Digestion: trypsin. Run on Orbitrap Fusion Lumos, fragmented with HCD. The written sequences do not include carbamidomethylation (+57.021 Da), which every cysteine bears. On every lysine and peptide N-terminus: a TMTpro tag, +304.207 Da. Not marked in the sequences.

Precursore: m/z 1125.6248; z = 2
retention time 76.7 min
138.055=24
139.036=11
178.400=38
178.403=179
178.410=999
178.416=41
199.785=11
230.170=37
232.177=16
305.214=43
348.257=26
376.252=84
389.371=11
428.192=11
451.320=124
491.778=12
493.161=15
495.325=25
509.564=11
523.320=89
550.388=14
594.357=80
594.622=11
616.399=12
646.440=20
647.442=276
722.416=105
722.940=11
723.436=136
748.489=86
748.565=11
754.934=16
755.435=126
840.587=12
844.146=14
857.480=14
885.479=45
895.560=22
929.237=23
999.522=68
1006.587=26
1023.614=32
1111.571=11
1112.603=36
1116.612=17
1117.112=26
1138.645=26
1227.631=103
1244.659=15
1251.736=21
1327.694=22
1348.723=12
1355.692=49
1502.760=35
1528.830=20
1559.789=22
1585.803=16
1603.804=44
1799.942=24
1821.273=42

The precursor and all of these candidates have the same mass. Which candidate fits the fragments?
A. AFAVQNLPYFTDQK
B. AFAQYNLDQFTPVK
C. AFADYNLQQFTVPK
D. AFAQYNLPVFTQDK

Option B: AFAQYNLDQFTPVK. Matched ions (b and y): 5 for A, 21 for B, 13 for C and 12 for D.

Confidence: 99%
Fragment assignments:
| m/z | ion |
|---|---|
| 451.32 | y(1) |
| 550.39 | y(2) |
| 647.44 | y(3) |
| 748.49 | y(4) |
| 895.56 | y(5) |
| 1023.61 | y(6) |
| 1138.65 | y(7) |
| 1251.74 | y(8) |
| 1528.83 | y(10) |
| 376.25 | b(1) |
| 523.32 | b(2) |
| 594.36 | b(3) |
| 722.42 | b(4) |
| 885.48 | b(5) |
| 999.52 | b(6) |
| 1112.60 | b(7) |
| 1227.63 | b(8) |
| 1355.69 | b(9) |
| 1502.76 | b(10) |
| 1603.80 | b(11) |
| 1799.94 | b(13) |
| 1006.59 | y(6)-NH3 |
| 1585.80 | b(11)-H2O |
| 348.26 | a(1) |
| 495.33 | a(2) |
| 857.48 | a(5) |
| 1327.69 | a(9) |
| 1116.61 | precursor-H2O++ |
| 1117.11 | precursor-NH3++ |
| 305.21 | cleaved tag |